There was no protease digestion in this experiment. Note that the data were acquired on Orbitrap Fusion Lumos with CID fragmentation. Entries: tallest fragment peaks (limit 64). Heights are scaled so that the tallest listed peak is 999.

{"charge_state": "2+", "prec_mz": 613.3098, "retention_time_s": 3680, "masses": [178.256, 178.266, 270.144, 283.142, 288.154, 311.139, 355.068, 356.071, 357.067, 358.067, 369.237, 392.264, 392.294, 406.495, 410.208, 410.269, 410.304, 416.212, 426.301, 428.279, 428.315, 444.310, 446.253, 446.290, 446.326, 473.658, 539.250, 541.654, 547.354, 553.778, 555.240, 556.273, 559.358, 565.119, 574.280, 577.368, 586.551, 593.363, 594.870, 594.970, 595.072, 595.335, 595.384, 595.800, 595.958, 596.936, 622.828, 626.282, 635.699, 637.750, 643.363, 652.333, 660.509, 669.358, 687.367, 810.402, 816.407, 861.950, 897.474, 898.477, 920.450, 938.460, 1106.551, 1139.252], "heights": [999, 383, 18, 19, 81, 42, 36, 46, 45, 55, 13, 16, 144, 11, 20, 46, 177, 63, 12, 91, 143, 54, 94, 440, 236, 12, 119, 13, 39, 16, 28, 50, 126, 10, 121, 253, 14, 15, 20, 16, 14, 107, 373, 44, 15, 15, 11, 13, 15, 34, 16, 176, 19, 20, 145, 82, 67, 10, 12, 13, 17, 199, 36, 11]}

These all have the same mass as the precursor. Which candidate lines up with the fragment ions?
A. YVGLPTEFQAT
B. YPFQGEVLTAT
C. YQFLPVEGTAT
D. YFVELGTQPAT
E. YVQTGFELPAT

Answer: D

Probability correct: 99%
Annotated peaks: 270.14 [y3-H2O], 283.14 [a2], 288.15 [y3], 311.14 [b2], 410.21 [b3], 416.21 [y4], 539.25 [b4], 556.27 [y6-H2O], 574.28 [y6], 652.33 [b5], 669.36 [y7-H2O], 687.37 [y7], 810.40 [b7], 816.41 [y8], 897.47 [y9-H2O], 898.48 [y9-H2O isotope], 920.45 [b8-H2O], 938.46 [b8], 1106.55 [b10]